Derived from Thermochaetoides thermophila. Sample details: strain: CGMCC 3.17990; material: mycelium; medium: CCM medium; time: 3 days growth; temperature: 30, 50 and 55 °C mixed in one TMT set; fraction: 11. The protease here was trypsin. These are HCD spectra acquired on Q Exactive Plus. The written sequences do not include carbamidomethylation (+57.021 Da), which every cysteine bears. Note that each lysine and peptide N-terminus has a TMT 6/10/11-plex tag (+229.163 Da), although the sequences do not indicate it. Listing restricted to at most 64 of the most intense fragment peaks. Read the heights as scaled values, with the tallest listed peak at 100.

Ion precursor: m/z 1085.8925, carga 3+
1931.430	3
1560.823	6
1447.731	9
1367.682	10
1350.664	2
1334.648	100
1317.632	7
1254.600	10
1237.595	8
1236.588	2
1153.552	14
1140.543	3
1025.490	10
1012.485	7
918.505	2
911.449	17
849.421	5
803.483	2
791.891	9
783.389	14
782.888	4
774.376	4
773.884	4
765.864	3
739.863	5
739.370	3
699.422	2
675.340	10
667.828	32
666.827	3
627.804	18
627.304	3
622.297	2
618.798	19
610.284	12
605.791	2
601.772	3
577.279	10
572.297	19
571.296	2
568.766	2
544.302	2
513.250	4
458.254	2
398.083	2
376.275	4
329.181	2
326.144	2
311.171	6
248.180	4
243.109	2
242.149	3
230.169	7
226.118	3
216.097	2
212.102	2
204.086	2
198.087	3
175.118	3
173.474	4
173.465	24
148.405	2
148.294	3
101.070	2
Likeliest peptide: NNNPNQNQTLQSILIPPQYGGLSMTQR
Conf.: 0.99
Other possibilities: none found
Modifications: only the fixed ones
Elemental formula: C136[13C]4H228N41[15N]O45S
Mass error: -3.4 ppm
Backbone bonds with an ion: 17 of 26
Source protein: ubiquitinyl hydrolase 1 (CTHT_0061210, G0SF90)
Location: 949-975
Organism: Chaetomium thermophilum
Observed mass: 3254.656 Da
Order not fixed by the main ion series: N1-N2, P4-N5, Q11-I13, G20-L22, S23-Q26
Fragment annotation: 175.118 [y1] | 622.297 [y5] | 849.421 [y8] | 1012.485 [y9] | 1140.543 [y10] | 1237.595 [y11] | 1334.648 [y12] | 667.828 [y12++] | 1447.731 [y13] | 1560.823 [y14] | 458.254 [b2] | 572.297 [b3] | 783.389 [b5] | 911.449 [b6] | 1025.490 [b7] | 1153.552 [b8] | 1254.600 [b9] | 1367.682 [b10] | 1317.632 [y12-NH3] | 1236.588 [b9-H2O] | 1350.664 [b10-NH3] | 544.302 [a3] | 198.087 [int(QS-H2O)] | 212.102 [int(NP)] | 216.097 [int(QS)] | 226.118 [int(PQ)] | 242.149 [int(LQ)] | 243.109 [int(NQ)] | 311.171 [int(LQS-H2O)] | 326.144 [int(NNP)] | 329.181 [int(LQS)] | 101.070 [Q immonium] | 230.169 [cleaved tag]